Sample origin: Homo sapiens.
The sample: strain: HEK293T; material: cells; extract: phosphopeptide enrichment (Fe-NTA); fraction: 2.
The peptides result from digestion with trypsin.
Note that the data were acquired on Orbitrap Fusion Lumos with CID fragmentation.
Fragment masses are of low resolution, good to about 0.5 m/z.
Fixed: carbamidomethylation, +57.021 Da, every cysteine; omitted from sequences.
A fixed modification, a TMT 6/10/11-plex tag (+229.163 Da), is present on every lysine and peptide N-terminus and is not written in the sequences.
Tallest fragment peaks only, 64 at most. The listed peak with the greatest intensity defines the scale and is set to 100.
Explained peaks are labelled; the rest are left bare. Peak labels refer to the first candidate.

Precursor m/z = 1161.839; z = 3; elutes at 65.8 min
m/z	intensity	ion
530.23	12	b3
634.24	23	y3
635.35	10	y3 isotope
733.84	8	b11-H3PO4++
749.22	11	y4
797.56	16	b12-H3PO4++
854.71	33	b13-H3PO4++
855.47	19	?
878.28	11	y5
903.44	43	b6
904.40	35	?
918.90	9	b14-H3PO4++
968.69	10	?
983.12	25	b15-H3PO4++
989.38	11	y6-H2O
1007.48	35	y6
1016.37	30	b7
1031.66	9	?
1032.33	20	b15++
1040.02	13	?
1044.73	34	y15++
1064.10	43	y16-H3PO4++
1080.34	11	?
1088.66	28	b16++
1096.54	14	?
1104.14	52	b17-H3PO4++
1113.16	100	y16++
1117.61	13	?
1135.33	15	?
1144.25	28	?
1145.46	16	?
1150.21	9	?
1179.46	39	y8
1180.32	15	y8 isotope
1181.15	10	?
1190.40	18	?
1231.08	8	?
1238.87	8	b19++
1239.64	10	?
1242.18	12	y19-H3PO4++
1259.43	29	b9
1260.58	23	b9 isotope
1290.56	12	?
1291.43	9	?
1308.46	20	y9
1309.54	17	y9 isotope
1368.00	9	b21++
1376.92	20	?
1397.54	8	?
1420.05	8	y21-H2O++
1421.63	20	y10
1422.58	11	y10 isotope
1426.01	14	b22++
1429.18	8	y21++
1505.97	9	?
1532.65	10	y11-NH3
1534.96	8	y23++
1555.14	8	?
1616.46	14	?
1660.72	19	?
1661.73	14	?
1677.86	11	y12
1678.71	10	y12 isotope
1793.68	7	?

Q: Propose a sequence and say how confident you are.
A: GENPFEIQDHS[Phospho]QDQQIEGDEEDEEK [very strong]

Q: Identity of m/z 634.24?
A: m/z: 634.24 | Ion: y3 | Description: the last 3 residues (EEK), charge 1+